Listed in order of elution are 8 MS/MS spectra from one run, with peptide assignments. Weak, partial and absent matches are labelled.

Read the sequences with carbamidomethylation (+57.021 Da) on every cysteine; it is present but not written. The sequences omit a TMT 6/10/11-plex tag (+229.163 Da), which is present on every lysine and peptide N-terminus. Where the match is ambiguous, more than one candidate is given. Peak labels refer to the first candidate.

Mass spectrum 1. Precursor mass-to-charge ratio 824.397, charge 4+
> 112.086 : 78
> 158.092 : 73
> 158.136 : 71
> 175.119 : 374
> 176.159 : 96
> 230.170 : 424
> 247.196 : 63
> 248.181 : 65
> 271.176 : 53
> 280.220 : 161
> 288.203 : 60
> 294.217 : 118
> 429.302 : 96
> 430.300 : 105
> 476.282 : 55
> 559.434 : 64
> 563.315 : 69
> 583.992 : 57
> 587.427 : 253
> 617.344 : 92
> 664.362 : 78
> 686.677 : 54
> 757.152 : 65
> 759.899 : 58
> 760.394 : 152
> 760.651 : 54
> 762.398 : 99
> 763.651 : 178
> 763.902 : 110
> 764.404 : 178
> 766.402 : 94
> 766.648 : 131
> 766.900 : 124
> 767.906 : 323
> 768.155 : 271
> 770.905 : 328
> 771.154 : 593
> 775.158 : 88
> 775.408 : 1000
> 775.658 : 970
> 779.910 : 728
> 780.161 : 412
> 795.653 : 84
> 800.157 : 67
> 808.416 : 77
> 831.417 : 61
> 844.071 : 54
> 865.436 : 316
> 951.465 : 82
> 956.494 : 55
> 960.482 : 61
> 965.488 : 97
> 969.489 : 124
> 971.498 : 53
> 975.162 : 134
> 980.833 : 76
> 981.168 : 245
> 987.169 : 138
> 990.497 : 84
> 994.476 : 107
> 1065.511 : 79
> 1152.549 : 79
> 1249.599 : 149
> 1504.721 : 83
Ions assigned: 112.09 R-NH3 immonium; 158.09 y1-NH3; 175.12 y1; 230.17 tag ion; 271.18 y2-NH3; 288.20 y2; 294.22 b1^2; 476.28 y4; 559.43 a1; 563.32 y5; 587.43 b1; 664.36 y6; 808.42 y8; 865.44 y9; 994.48 y10; 1065.51 y11; 1152.55 y12; 1249.60 y13; 1504.72 y16
Rank 1: KPS[Phospho]GGSSRGNS[Phospho]RPGTPSAEGGSTSSTLR via the M+1 peak, outside chance, 20% or KPS[Phospho]GGSS[Phospho]RGNSRPGTPSAEGGSTSSTLR via the M+1 peak, outside chance, 15% or KPS[Phospho]GGS[Phospho]SRGNSRPGTPSAEGGSTSSTLR via the M+1 peak, outside chance, 15% or KPSGGS[Phospho]SRGNS[Phospho]RPGTPSAEGGSTSSTLR via the M+1 peak, outside chance, 10%

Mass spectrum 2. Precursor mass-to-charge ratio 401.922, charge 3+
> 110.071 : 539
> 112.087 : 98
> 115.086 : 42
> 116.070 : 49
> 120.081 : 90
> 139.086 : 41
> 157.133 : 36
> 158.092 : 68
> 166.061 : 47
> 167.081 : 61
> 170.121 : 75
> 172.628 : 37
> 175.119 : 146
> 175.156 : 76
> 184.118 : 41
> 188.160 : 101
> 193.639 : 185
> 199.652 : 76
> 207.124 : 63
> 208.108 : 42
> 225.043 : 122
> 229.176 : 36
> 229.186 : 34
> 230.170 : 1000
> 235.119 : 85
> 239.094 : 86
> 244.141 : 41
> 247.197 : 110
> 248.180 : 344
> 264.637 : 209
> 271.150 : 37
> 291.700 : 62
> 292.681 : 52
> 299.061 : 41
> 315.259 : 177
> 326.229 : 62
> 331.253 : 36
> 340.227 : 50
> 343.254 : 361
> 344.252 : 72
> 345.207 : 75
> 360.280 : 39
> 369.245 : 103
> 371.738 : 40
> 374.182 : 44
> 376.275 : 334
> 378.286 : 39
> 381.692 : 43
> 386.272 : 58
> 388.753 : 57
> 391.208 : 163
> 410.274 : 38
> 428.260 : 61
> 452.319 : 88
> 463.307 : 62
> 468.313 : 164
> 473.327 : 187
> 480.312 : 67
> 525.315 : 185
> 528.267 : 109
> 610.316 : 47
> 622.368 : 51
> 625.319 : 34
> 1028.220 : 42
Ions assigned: 112.09 R-NH3 immonium; 158.09 y1-NH3; 175.12 y1; 193.64 b1^2; 230.17 tag ion; 244.14 y2; 291.70 b3^2; 340.23 b4^2; 386.27 b1; 388.75 b5^2; 428.26 y4; 468.31 b2-NH3; 525.32 y5; 622.37 y6
Rank 1: RVPPPALS[Dehydrated]R, probable, 90%

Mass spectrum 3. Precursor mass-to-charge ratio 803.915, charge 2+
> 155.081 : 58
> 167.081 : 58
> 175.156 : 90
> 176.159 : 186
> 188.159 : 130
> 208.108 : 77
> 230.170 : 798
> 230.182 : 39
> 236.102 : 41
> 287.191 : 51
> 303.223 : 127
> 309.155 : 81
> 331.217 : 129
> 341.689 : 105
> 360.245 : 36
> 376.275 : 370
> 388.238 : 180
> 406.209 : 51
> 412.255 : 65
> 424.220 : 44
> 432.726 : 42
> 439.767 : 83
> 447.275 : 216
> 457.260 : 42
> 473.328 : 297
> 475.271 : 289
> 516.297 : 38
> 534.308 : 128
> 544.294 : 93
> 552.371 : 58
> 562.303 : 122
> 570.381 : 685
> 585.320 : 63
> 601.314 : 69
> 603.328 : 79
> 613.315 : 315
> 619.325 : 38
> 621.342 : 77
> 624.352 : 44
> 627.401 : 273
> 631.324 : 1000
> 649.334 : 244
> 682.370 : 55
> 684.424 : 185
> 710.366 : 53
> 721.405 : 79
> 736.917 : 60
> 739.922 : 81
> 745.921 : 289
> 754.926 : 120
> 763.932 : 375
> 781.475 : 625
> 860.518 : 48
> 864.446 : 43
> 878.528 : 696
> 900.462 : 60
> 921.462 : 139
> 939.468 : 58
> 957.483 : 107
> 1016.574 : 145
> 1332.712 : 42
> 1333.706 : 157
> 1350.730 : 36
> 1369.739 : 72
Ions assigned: 155.08 int(PG); 230.17 tag ion; 303.22 a1; 309.16 int(PPGG); 331.22 b1; 360.25 a2; 376.28 y1; 388.24 b2; 406.21 int(PPGGP); 439.77 y7^2; 447.28 a3; 457.26 b3-H2O; 473.33 y2; 475.27 b3; 534.31 a4; 544.29 b4-H2O; 552.37 y3-H2O; 562.30 b4; 570.38 y3; 627.40 y4; 631.32 b5-H3PO4; 684.42 y5; 754.93 precursor-H3PO4^2; 781.48 y6; 878.53 y7; 939.47 b9-H3PO4
Rank 1: TGSSS[Phospho]PPGGPPK, secure, 99%

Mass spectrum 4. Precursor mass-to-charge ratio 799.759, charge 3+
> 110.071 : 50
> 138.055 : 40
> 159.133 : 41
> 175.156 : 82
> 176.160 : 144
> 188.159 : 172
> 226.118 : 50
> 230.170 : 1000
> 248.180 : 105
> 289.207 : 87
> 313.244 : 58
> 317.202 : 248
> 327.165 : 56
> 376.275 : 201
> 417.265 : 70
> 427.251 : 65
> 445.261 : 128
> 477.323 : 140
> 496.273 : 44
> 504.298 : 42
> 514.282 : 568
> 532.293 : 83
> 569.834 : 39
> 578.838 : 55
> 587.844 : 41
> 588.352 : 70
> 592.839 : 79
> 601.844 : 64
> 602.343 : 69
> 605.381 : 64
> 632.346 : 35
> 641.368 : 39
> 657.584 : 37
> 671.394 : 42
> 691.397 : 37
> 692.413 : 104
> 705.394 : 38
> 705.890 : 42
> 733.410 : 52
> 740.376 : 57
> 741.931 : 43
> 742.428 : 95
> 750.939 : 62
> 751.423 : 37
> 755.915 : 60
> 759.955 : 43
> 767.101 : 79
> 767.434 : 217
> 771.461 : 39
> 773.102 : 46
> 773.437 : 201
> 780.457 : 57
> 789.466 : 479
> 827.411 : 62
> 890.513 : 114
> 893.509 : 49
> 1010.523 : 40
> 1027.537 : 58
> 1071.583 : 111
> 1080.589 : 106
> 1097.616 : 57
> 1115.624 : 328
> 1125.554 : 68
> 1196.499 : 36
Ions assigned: 226.12 int(PQ); 230.17 tag ion; 289.21 a1; 317.20 b1; 327.17 int(PQT); 376.28 y1; 417.27 a2; 427.25 b2-H2O; 445.26 b2; 477.32 y2; 514.28 b3-H3PO4; 588.35 y3-NH3; 592.84 b7-H3PO4^2; 605.38 y3; 641.37 b8-H3PO4^2; 671.39 int(PESK); 692.41 y4; 705.39 b9-H3PO4^2; 705.89 b9-H3PO4^2+i; 740.38 b5-H3PO4; 755.92 b10-H3PO4^2; 767.10 precursor-H3PO4^3; 771.46 y5-H2O; 780.46 y10^2; 789.47 y5; 827.41 b6-H3PO4; 890.51 y6; 893.51 y12^2; 1097.62 y8-H2O; 1115.62 y8
Rank 1: SQS[Phospho]PESKPQTPSQTK, secure, 99%

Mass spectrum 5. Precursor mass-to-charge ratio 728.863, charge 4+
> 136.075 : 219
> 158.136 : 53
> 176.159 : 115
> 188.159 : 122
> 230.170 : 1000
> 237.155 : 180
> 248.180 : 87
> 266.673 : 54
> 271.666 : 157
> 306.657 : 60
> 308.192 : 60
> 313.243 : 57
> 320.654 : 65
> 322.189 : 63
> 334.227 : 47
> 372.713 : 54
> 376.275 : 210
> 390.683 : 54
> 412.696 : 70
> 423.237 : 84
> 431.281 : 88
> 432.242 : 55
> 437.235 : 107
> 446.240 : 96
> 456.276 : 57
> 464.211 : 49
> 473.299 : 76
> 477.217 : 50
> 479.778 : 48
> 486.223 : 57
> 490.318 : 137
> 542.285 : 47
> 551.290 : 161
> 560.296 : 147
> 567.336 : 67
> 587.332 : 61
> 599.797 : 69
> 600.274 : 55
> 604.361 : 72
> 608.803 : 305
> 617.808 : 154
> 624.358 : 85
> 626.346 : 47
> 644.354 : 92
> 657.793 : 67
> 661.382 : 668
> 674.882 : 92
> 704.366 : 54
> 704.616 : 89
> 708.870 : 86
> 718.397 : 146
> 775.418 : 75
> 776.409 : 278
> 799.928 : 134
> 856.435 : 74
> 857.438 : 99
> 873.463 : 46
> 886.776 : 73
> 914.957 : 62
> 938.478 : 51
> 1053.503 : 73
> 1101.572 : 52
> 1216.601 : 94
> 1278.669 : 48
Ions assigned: 136.08 Y immonium; 230.17 tag ion; 237.16 b2^2; 271.67 b3-H3PO4^2; 320.65 b3^2; 322.19 b4-H3PO4^2; 372.71 b5-H3PO4^2; 376.28 y1; 412.70 b5-H2O^2; 437.24 b6-H3PO4^2; 456.28 b2-NH3; 473.30 b2; 477.22 b6-H2O^2; 486.22 b6^2; 490.32 y2; 551.29 b8-H3PO4^2; 587.33 y3-NH3; 600.27 b8^2; 604.36 y3; 608.80 b9-H3PO4^2; 644.35 y4-NH3; 657.79 b9^2; 661.38 y4; 775.42 y5; 873.46 b6-H3PO4; 1101.57 b8-H3PO4; 1216.60 b9-H3PO4
Rank 1: SRS[Phospho]TTELDDYSTNKNGNNK via the M+1 peak, probable, 95%

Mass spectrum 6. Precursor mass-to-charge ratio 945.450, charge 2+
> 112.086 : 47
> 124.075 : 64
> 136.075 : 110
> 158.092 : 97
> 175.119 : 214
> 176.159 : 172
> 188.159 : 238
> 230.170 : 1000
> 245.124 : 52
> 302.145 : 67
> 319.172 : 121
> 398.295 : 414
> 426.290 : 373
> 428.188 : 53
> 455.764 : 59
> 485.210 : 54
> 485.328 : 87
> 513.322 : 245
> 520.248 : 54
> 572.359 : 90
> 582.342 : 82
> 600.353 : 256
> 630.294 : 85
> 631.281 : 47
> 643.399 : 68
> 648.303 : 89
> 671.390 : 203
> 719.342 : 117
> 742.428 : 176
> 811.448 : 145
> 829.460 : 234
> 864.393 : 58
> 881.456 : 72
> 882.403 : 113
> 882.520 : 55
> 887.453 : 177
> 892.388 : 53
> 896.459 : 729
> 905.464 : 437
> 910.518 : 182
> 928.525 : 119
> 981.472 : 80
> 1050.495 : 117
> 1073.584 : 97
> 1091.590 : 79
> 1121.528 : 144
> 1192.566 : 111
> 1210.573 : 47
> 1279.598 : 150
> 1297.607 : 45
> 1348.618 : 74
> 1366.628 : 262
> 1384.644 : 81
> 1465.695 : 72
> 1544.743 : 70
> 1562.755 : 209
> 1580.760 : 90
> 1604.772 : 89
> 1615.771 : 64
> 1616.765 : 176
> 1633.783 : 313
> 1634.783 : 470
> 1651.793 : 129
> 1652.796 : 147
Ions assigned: 112.09 R-NH3 immonium; 136.08 Y immonium; 158.09 y1-NH3; 175.12 y1; 230.17 tag ion; 245.12 y2-NH3; 302.15 y3-NH3; 319.17 y3; 398.30 a2; 426.29 b2; 485.33 a3; 513.32 b3; 520.25 y6; 572.36 a4; 582.34 b4-H2O; 600.35 b4; 630.29 y8-H2O; 631.28 y8-NH3; 643.40 a5; 648.30 y8; 671.39 b5; 719.34 y9; 742.43 b6; 811.45 b7-H3PO4; 864.39 y10-H2O; 882.40 y10; 896.46 precursor-H3PO4^2; 910.52 b8-H3PO4; 981.47 y11; 1050.50 y12-H3PO4; 1073.58 b9-H3PO4; 1121.53 y13-H3PO4; 1192.57 y14-H3PO4; 1279.60 y15-H3PO4; 1366.63 y16-H3PO4; 1465.70 y17-H3PO4
Rank 1: PVSSAAS[Phospho]VYAGAGGSGSR, secure, 99%

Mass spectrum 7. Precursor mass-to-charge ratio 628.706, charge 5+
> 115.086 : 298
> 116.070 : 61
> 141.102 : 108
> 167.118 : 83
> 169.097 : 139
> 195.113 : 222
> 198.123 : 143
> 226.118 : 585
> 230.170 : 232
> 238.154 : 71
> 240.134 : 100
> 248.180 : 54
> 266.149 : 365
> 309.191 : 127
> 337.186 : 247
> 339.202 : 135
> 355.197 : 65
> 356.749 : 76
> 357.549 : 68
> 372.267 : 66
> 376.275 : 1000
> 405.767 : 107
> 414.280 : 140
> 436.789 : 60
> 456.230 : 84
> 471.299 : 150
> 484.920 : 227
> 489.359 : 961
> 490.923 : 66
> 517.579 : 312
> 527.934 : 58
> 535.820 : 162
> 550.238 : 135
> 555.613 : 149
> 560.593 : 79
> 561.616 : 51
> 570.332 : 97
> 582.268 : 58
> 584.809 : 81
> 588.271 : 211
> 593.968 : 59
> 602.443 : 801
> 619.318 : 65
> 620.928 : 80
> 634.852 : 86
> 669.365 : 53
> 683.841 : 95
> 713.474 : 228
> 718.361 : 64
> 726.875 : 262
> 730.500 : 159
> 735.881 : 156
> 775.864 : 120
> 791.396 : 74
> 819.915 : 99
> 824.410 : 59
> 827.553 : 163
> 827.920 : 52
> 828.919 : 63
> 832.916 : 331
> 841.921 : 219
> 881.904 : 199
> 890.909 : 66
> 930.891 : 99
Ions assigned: 230.17 tag ion; 240.13 int(PAA); 266.15 int(PPA); 337.19 int(PPAA); 339.20 int(PQL); 372.27 b2^2; 376.28 y1; 405.77 y5-NH3^2; 414.28 y5^2; 436.79 b3^2; 471.30 b4-H3PO4^2; 489.36 y2; 535.82 b5-H3PO4^2; 584.81 b5^2; 602.44 y3; 619.32 b6-H3PO4^2; 683.84 b7-H3PO4^2; 713.47 y4-NH3; 730.50 y4; 827.55 y5
Rank 1: KRES[Phospho]ES[Phospho]ESDET[Phospho]PPAAPQLIK, favoured, 70% or KRES[Phospho]ES[Phospho]ES[Phospho]DETPPAAPQLIK, outside chance, 30%

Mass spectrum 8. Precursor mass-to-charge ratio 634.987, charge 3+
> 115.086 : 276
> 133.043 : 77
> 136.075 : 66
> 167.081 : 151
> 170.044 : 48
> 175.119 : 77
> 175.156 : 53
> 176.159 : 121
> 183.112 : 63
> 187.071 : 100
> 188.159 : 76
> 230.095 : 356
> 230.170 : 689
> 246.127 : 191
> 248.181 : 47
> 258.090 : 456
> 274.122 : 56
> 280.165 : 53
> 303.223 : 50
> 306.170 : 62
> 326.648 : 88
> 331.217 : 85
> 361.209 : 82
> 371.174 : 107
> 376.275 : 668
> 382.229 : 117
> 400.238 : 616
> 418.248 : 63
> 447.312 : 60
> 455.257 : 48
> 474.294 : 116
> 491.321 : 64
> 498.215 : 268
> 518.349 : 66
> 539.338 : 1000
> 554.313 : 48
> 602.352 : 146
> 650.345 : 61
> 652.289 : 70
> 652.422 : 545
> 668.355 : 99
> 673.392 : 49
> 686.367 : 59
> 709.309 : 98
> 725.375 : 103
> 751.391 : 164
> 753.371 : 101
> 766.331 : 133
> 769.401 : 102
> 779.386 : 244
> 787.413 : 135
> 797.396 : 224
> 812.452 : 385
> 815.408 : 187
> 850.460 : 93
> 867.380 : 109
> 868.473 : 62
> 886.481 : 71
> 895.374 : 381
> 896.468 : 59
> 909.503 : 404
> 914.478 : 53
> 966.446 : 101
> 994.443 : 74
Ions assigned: 133.04 C(cam) immonium; 136.08 Y immonium; 187.07 int(GE); 230.10 int(PC-CO); 230.17 tag ion; 246.13 int(CL-CO); 258.09 int(PC); 274.12 int(CL); 303.22 a1; 331.22 b1; 371.17 int(PCL); 376.28 y1; 400.24 b2-H3PO4; 455.26 y5^2; 498.22 b2; 539.34 y2; 554.31 b4-H3PO4; 652.29 b4; 652.42 y3; 668.36 b6-H3PO4; 709.31 b5; 766.33 b6; 797.40 b7-H3PO4; 812.45 y4; 867.38 a7; 895.37 b7; 896.47 b8-H3PO4; 909.50 y5; 966.45 a8; 994.44 b8
Rank 1: TS[Phospho]PGGGEVPCLYK, secure, 99%

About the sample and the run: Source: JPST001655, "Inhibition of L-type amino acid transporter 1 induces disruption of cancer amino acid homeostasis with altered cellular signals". Sample from Homo sapiens. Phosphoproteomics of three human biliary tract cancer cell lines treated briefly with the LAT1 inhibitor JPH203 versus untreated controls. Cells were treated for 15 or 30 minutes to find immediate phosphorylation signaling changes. Recorded for this sample: material: biliary tract cancer cells; strain: KKU-213; time: 30 min; extract: Fe(III)-IMAC phosphopeptide enrichment. Protease used: trypsin. For these measurements the instrument was Q Exactive.